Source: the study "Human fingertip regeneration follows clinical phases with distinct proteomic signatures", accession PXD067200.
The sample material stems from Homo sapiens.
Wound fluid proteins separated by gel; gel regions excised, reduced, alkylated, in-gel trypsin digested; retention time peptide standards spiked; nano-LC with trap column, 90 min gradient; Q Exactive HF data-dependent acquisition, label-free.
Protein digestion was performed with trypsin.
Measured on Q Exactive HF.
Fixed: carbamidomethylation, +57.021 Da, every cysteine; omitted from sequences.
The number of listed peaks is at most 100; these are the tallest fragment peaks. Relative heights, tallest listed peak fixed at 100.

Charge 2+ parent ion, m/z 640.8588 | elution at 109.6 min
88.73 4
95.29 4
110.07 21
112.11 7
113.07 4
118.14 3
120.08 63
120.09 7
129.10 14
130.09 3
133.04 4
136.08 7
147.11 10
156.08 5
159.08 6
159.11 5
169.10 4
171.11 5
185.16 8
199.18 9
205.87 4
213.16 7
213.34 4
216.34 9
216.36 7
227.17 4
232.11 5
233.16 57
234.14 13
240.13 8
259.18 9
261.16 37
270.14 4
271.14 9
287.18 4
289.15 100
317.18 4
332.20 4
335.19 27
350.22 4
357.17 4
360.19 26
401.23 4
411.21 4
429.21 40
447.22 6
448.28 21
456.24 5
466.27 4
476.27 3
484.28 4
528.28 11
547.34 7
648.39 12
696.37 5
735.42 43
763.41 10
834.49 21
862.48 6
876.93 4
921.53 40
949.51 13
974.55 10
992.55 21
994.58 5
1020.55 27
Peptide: (fo)-FLASVSTVLTSK [80%]
Marked peaks: {"147.11": "y_1", "234.14": "y_2", "335.19": "y_3", "448.28": "y_4", "547.34": "y_5", "648.39": "y_6", "735.42": "y_7", "834.49": "y_8", "921.53": "y_9", "992.55": "y_10", "289.15": "b_2", "360.19": "b_3", "447.22": "b_4", "129.10": "y_1-H2O", "130.09": "y_1-NH3", "317.18": "y_3-H2O", "974.55": "y_10-H2O", "271.14": "b_2-H2O", "429.21": "b_4-H2O", "528.28": "b_5-H2O", "261.16": "a_2", "332.20": "a_3", "159.08": "internal AS", "185.16": "internal VL-CO", "213.16": "internal VL", "120.08": "F immonium"}